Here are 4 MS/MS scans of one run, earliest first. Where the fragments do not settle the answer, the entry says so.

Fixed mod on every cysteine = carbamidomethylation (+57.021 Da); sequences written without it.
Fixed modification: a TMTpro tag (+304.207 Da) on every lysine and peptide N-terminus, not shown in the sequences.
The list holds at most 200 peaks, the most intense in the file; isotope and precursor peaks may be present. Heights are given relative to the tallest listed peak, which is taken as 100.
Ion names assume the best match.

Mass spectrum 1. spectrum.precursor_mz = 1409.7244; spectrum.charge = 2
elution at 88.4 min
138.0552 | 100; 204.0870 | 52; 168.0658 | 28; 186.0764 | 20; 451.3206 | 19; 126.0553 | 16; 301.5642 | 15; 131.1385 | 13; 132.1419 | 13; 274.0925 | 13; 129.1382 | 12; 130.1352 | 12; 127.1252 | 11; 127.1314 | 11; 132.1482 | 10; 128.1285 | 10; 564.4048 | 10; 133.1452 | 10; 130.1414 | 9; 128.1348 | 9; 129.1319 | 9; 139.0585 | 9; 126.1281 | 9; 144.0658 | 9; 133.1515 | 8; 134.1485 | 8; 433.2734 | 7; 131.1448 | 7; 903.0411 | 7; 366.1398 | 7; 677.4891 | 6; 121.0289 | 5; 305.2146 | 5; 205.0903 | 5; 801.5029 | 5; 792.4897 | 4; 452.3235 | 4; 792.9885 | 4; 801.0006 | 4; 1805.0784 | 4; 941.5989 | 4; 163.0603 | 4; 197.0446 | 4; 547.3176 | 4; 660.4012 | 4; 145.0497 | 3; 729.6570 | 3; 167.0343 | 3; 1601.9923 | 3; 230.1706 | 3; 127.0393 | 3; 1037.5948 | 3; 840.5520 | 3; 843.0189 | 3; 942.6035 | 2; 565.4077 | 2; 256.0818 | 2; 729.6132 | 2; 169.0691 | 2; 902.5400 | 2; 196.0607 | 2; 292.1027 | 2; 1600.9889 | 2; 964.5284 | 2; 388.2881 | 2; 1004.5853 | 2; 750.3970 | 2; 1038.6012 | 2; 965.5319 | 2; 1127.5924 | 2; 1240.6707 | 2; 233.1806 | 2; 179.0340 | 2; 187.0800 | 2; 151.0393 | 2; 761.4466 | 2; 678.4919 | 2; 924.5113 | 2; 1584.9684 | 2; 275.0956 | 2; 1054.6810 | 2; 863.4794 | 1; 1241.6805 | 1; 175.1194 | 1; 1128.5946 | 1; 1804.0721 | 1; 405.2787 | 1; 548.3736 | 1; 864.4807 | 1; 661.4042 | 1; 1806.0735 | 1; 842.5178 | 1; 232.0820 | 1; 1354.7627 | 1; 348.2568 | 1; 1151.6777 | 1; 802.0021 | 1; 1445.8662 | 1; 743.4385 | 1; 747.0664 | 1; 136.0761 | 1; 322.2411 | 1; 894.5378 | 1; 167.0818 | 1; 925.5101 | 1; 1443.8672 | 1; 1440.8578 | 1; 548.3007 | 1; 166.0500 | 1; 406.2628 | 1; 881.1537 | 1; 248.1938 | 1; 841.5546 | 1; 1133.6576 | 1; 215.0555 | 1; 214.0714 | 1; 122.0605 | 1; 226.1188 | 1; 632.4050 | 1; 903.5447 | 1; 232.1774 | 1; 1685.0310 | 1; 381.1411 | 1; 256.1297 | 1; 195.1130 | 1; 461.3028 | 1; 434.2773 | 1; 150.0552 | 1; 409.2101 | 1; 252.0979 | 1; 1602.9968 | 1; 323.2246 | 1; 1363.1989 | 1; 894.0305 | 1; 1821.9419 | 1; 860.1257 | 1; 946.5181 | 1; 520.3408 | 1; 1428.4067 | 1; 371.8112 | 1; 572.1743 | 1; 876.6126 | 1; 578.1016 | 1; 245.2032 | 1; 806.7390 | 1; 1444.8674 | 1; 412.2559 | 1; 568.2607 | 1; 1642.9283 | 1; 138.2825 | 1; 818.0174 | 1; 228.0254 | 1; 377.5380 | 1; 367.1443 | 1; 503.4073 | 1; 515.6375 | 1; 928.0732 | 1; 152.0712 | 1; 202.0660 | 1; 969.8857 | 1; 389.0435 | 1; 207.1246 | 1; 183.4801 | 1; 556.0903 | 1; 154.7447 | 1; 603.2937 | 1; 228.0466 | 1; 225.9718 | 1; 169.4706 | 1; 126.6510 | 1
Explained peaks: 451.3206 -> y1 +K | 564.4048 -> y2 +L | 677.4891 -> y3 +L | 840.5520 -> y4 +Y | 941.5989 -> y5 +T | 1054.6810 -> y6 +I | 433.2734 -> b1 +Q | 547.3176 -> b2 +N | 660.4012 -> b3 +I | 761.4466 -> b4 +T | 924.5113 -> b5 +Y | 1037.5948 -> b6 +L | 743.4385 -> b4-H2O | 1133.6576 -> b7-NH3 | 405.2787 -> a1 | 632.4050 -> a3 | 138.0552 -> HexNAc fragment oxonium | 144.0658 -> HexNAc fragment oxonium | 168.0658 -> HexNAc-2H2O oxonium | 186.0764 -> HexNAc-H2O oxonium | 204.0870 -> HexNAc oxonium | 366.1398 -> HexHexNAc oxonium | 801.0006 -> Y0²⁺ | 902.5400 -> Y1²⁺ | 1600.9889 -> Y0 | 1804.0721 -> Y1 | 136.0761 -> imm. Y | 305.2146 -> intact tag | 126.1281 -> reporter ion | 127.1252 -> reporter ion | 127.1314 -> reporter ion | 128.1285 -> reporter ion | 128.1348 -> reporter ion | 129.1319 -> reporter ion | 129.1382 -> reporter ion | 130.1352 -> reporter ion | 130.1414 -> reporter ion | 131.1385 -> reporter ion | 131.1448 -> reporter ion | 132.1419 -> reporter ion | 132.1482 -> reporter ion | 133.1452 -> reporter ion | 133.1515 -> reporter ion | 134.1485 -> reporter ion | 139.0585 -> HexNAc fragment oxonium M+1 | 169.0691 -> HexNAc-2H2O oxonium M+1 | 187.0800 -> HexNAc-H2O oxonium M+1 | 205.0903 -> HexNAc oxonium M+1 | 367.1443 -> HexHexNAc oxonium M+1 | 434.2773 -> b1 M+1 | 452.3235 -> y1 M+1 | 565.4077 -> y2 M+1 | 661.4042 -> b3 M+1 | 678.4919 -> y3 M+1 | 801.5029 -> Y0²⁺ M+1 | 802.0021 -> Y0²⁺ M+2 | 841.5546 -> y4 M+1 | 925.5101 -> b5 M+1 | 942.6035 -> y5 M+1 | 1038.6012 -> b6 M+1 | 1601.9923 -> Y0 M+1 | 1602.9968 -> Y0 M+2
Hits: {"QNITYLLK with an N-glycan of about 1216 Da, composition not settled, taking the precursor as the M+1 isotope peak": 0.90}
Neutral mass: 2817.434 Da

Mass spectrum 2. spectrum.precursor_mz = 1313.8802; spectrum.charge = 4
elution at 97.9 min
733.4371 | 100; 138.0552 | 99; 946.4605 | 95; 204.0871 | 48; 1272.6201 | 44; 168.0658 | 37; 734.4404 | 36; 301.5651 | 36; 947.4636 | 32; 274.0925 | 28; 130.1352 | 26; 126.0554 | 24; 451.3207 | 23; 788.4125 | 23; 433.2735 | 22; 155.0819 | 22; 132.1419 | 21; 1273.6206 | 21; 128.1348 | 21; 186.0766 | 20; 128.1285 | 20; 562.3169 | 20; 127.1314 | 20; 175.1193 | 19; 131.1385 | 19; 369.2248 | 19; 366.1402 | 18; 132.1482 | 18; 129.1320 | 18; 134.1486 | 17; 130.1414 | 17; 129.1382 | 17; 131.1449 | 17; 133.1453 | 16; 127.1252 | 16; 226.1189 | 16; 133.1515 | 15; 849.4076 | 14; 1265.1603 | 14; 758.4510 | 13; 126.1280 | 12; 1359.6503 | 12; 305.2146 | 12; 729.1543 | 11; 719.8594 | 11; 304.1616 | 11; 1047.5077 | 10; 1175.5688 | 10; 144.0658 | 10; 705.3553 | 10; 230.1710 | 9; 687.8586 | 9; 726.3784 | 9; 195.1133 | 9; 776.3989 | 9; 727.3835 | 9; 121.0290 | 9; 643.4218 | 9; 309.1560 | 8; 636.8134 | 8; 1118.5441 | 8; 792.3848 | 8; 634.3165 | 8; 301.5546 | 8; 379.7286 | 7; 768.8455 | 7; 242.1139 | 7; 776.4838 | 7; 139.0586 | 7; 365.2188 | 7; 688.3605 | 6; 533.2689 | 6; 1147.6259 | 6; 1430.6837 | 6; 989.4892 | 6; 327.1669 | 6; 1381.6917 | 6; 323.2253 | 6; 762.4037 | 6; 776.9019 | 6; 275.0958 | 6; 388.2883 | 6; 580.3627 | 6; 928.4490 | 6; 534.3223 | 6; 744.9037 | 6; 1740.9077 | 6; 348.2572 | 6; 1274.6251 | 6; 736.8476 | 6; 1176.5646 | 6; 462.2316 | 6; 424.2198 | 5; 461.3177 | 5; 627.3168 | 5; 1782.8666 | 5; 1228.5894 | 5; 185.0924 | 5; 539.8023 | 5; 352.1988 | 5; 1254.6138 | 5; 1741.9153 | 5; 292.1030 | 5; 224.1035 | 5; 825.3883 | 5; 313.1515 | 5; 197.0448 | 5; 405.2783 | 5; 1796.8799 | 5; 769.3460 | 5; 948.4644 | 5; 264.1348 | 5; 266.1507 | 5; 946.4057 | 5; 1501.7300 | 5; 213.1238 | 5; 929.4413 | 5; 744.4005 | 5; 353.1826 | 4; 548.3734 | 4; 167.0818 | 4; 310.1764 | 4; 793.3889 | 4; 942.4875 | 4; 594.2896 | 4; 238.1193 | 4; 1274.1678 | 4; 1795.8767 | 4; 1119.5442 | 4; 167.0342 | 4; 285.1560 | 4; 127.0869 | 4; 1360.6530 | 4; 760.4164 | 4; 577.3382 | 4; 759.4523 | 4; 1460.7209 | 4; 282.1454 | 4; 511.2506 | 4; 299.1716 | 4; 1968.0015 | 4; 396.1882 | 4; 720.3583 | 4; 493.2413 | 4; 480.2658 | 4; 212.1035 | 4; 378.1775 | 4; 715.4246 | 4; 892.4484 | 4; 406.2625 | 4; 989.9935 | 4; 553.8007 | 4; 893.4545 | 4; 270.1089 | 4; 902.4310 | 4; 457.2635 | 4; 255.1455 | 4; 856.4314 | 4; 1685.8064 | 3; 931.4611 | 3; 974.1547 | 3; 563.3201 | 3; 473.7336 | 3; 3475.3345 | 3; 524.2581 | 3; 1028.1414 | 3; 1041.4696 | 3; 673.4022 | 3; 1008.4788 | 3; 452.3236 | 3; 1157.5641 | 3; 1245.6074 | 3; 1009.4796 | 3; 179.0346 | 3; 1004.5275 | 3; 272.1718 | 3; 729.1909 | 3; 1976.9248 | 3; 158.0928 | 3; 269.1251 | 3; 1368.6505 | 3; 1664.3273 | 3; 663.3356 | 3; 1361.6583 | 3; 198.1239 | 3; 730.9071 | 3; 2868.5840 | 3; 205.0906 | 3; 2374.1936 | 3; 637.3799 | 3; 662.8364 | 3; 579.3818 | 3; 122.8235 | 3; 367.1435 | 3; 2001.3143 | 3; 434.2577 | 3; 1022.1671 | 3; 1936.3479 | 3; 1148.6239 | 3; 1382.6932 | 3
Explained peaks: none
Hits: unassigned
Neutral mass: 5251.492 Da

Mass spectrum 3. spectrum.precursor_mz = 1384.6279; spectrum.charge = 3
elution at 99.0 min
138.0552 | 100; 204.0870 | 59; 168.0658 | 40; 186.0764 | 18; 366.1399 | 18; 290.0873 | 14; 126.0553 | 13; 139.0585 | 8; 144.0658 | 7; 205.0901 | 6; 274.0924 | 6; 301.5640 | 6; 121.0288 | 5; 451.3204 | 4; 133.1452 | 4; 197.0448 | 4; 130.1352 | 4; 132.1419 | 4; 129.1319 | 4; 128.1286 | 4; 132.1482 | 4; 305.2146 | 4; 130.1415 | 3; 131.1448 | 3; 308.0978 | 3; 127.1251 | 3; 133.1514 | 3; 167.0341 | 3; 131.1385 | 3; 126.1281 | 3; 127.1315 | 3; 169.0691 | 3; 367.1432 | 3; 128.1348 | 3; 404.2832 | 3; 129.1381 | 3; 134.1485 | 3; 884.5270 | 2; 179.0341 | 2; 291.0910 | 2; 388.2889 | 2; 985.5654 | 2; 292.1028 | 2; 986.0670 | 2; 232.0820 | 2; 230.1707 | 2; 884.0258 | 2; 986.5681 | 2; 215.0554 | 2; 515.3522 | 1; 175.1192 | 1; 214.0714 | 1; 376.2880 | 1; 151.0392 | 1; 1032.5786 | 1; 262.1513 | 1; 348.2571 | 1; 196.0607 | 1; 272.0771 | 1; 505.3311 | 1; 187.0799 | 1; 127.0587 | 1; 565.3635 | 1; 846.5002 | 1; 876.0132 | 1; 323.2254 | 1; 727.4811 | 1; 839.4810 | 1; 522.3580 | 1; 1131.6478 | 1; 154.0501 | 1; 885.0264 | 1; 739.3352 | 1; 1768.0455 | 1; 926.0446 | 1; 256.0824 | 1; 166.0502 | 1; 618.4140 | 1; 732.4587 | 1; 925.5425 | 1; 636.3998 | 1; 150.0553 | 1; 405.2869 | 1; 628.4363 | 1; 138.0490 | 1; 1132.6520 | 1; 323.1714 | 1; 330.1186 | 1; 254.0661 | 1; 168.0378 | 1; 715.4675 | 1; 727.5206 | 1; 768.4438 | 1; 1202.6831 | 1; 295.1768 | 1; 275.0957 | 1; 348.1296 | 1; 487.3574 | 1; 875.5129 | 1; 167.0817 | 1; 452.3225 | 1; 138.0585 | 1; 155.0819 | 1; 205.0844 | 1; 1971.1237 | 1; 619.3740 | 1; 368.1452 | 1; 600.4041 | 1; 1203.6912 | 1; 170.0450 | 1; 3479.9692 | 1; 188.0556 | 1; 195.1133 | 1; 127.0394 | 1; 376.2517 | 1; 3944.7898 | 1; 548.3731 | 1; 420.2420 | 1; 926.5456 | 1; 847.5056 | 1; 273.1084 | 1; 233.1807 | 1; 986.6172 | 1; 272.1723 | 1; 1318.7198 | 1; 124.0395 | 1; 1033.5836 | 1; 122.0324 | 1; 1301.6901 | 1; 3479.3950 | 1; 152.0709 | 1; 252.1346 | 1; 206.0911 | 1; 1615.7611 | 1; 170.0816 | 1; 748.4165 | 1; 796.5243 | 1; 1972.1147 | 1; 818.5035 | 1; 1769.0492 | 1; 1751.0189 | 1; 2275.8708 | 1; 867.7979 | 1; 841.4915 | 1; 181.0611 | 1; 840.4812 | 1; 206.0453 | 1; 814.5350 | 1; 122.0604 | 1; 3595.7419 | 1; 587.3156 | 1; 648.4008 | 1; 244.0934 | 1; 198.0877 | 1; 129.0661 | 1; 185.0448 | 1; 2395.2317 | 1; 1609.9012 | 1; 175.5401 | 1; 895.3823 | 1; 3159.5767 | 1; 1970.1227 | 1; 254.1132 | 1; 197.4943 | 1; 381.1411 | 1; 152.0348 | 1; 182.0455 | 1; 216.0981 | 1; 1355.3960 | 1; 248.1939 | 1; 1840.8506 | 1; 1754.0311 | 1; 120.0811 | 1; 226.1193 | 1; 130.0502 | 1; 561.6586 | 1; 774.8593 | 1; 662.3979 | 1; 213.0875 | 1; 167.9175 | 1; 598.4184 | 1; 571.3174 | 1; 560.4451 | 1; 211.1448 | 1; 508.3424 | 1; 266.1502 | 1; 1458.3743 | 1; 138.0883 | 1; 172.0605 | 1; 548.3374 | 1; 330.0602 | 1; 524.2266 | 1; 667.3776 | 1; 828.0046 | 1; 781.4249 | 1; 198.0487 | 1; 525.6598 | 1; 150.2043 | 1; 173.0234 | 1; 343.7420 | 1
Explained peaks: 451.3204 -> y1 +K | 565.3635 -> y2 +N | 404.2832 -> b1 +V | 505.3311 -> b2 +T | 846.5002 -> b5 +INN | 1032.5786 -> b6 +W | 1131.6478 -> b7 +V | 376.2880 -> a1 | 818.5035 -> a5 | 138.0552 -> HexNAc fragment oxonium | 144.0658 -> HexNAc fragment oxonium | 168.0658 -> HexNAc-2H2O oxonium | 186.0764 -> HexNAc-H2O oxonium | 204.0870 -> HexNAc oxonium | 274.0924 -> NeuAc-H2O oxonium | 290.0873 -> NeuGc-H2O oxonium | 292.1028 -> NeuAc oxonium | 308.0978 -> NeuGc oxonium | 366.1399 -> HexHexNAc oxonium | 884.0258 -> Y0²⁺ | 985.5654 -> Y1²⁺ | 305.2146 -> intact tag | 126.1281 -> reporter ion | 127.1251 -> reporter ion | 127.1315 -> reporter ion | 128.1286 -> reporter ion | 128.1348 -> reporter ion | 129.1319 -> reporter ion | 129.1381 -> reporter ion | 130.1352 -> reporter ion | 130.1415 -> reporter ion | 131.1385 -> reporter ion | 131.1448 -> reporter ion | 132.1419 -> reporter ion | 132.1482 -> reporter ion | 133.1452 -> reporter ion | 133.1514 -> reporter ion | 134.1485 -> reporter ion | 139.0585 -> HexNAc fragment oxonium M+1 | 169.0691 -> HexNAc-2H2O oxonium M+1 | 187.0799 -> HexNAc-H2O oxonium M+1 | 205.0901 -> HexNAc oxonium M+1 | 206.0911 -> HexNAc oxonium M+2 | 275.0957 -> NeuAc-H2O oxonium M+1 | 291.0910 -> NeuGc-H2O oxonium M+1 | 367.1432 -> HexHexNAc oxonium M+1 | 368.1452 -> HexHexNAc oxonium M+2 | 405.2869 -> b1 M+1 | 452.3225 -> y1 M+1 | 847.5056 -> b5 M+1 | 884.5270 -> Y0²⁺ M+1 | 885.0264 -> Y0²⁺ M+2 | 986.0670 -> Y1²⁺ M+1 | 986.5681 -> Y1²⁺ M+2 | 1033.5836 -> b6 M+1 | 1132.6520 -> b7 M+1
Hits: {"VTINNWVAN[Glycan:HexNAc4Hex6NeuAc1NeuGc1]K at M+2": 0.90}
Calculated monoisotopic mass: 4148.8538 Da | Backbone bonds with an ion: 7 of 9 | Neutral mass: 4150.862 Da (M+2 peak)

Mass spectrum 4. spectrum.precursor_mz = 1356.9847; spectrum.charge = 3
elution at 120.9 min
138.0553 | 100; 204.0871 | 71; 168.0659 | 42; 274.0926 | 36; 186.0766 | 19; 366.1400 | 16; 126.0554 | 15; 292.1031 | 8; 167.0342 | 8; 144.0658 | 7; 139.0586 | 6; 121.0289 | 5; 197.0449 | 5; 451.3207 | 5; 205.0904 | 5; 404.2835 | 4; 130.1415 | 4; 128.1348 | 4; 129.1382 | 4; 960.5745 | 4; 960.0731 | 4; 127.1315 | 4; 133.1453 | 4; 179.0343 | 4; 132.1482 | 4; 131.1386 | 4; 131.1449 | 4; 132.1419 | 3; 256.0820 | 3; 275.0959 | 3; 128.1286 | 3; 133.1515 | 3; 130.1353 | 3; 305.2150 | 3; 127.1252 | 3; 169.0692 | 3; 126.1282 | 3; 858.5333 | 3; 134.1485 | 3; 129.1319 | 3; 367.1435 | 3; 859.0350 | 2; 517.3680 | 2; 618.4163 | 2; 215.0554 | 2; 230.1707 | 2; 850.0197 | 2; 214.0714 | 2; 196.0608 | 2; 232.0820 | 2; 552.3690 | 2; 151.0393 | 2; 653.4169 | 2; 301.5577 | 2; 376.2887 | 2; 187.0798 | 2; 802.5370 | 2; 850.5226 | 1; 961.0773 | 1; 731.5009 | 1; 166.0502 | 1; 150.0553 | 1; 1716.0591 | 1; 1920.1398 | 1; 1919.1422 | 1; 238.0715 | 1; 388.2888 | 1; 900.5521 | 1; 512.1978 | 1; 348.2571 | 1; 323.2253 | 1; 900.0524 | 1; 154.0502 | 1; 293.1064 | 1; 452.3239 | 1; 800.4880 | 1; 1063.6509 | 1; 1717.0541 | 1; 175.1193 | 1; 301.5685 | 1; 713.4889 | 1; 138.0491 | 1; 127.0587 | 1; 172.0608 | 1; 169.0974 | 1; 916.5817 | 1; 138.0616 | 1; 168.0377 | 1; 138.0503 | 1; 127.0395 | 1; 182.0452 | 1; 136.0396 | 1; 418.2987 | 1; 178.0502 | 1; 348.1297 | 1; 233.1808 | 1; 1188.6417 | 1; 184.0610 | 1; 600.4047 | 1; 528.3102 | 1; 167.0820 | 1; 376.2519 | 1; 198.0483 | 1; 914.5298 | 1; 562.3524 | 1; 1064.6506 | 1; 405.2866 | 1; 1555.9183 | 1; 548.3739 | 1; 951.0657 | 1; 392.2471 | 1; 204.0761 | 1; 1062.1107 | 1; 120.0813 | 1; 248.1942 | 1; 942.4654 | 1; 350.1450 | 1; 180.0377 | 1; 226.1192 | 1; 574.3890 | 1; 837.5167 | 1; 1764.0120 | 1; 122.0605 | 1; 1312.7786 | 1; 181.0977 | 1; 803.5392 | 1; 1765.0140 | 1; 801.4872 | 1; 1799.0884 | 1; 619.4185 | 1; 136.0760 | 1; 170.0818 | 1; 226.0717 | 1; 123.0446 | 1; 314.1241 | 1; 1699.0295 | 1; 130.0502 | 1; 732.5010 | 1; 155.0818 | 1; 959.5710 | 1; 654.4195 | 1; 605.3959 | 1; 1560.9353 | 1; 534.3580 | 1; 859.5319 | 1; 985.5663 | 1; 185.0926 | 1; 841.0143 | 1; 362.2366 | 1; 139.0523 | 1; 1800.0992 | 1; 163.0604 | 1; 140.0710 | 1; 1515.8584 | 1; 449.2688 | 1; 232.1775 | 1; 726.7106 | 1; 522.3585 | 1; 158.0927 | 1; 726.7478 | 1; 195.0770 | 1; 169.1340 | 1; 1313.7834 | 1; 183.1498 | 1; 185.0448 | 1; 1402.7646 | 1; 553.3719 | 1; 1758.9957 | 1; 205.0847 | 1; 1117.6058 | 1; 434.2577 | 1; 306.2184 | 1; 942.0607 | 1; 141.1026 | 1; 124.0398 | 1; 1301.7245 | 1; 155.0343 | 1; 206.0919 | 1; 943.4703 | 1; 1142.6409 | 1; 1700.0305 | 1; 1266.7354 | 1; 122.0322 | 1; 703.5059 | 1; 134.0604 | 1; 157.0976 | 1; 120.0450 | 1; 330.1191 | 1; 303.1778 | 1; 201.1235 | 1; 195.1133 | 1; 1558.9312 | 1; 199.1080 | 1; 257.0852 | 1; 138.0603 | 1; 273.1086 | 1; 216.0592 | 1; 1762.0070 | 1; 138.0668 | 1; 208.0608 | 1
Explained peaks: 451.3207 -> y1 +K | 552.3690 -> y2 +T | 653.4169 -> y3 +T | 404.2835 -> b1 +V | 517.3680 -> b2 +L | 618.4163 -> b3 +T | 731.5009 -> b4 +L | 802.5370 -> b5 +A | 534.3580 -> y2-H2O | 376.2887 -> a1 | 703.5059 -> a4 | 138.0553 -> HexNAc fragment oxonium | 144.0658 -> HexNAc fragment oxonium | 168.0659 -> HexNAc-2H2O oxonium | 186.0766 -> HexNAc-H2O oxonium | 204.0871 -> HexNAc oxonium | 366.1400 -> HexHexNAc oxonium | 858.5333 -> Y0²⁺ | 960.0731 -> Y1²⁺ | 1716.0591 -> Y0 | 1919.1422 -> Y1 | 305.2150 -> intact tag | 126.1282 -> reporter ion | 127.1252 -> reporter ion | 127.1315 -> reporter ion | 128.1286 -> reporter ion | 128.1348 -> reporter ion | 129.1319 -> reporter ion | 129.1382 -> reporter ion | 130.1353 -> reporter ion | 130.1415 -> reporter ion | 131.1386 -> reporter ion | 131.1449 -> reporter ion | 132.1419 -> reporter ion | 132.1482 -> reporter ion | 133.1453 -> reporter ion | 133.1515 -> reporter ion | 134.1485 -> reporter ion | 169.0692 -> HexNAc-2H2O oxonium M+1 | 187.0798 -> HexNAc-H2O oxonium M+1 | 205.0904 -> HexNAc oxonium M+1 | 206.0919 -> HexNAc oxonium M+2 | 306.2184 -> intact tag M+1 | 367.1435 -> HexHexNAc oxonium M+1 | 405.2866 -> b1 M+1 | 452.3239 -> y1 M+1 | 553.3719 -> y2 M+1 | 619.4185 -> b3 M+1 | 654.4195 -> y3 M+1 | 732.5010 -> b4 M+1 | 803.5392 -> b5 M+1 | 859.0350 -> Y0²⁺ M+1 | 859.5319 -> Y0²⁺ M+2 | 960.5745 -> Y1²⁺ M+1 | 961.0773 -> Y1²⁺ M+2 | 1717.0541 -> Y0 M+1 | 1920.1398 -> Y1 M+1
Hits: {"VLTLANFTTK carrying about 2353 Da of N-glycan of unsettled composition": 0.90}
Neutral mass: 4067.932 Da

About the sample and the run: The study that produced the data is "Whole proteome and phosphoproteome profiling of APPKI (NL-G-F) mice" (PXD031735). The specimen is from Mus musculus. The sample: material: brain. Protease for the digest: trypsin. Which instrument and fragmentation? Q Exactive HF and HCD.